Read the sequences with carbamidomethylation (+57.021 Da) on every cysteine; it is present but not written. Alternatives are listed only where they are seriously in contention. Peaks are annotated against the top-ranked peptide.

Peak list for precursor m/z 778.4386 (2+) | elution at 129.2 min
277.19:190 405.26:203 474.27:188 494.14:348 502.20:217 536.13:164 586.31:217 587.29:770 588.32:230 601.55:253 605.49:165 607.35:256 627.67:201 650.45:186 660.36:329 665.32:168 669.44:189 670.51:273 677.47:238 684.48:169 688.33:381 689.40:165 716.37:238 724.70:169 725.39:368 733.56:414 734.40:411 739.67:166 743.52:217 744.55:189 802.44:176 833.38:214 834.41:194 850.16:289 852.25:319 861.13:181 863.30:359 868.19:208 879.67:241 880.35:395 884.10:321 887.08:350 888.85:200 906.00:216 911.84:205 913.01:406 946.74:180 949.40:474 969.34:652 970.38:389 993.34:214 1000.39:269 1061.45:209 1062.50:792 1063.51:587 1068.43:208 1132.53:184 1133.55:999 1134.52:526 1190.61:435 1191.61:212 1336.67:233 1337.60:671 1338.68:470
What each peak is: 494.14 is y_5, 607.35 is y_6 +L, 868.19 is y_8 +NF, 969.34 is y_9 +T, 1068.43 is y_10 +V, 587.29 is b_5, 688.33 is b_6 +T, 802.44 is b_7 +N, 949.40 is b_8 +F, 1062.50 is b_9 +L, 1133.55 is b_10 +A, 1190.61 is b_11 +G, 1337.60 is b_12 +F, 669.44 is b_12++, 588.32 is b_5 M+1, 689.40 is b_6 M+1, 970.38 is y_9 M+1, 1063.51 is b_9 M+1, 1134.52 is b_10 M+1, 1191.61 is b_11 M+1, 1338.68 is b_12 M+1
Possible sequences:
* LK(+4.03)EIVTNFLAGFEA | very high
Formula: C73H110[2H]4N16O21; Theoretical neutral mass: 1554.8596 Da; Precursor error: +2.0 ppm; Intensity explained: 47%; Bonds covered: 9 of 13; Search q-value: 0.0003

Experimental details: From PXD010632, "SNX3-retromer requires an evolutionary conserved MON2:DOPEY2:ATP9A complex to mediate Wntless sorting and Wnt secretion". The sample is from Homo sapiens. Experimental condition: strain: RPE-1; material: cell lysate; extract: GFP nanotrap immunoprecipitation; silac channels: GFP (light), GFP-SNX3 (medium), GFP-SNX12 (heavy). Digest: trypsin. Fragmentation by CID; spectra measured on LTQ Orbitrap Velos. The fragment scans are low resolution (about ±0.5 m/z).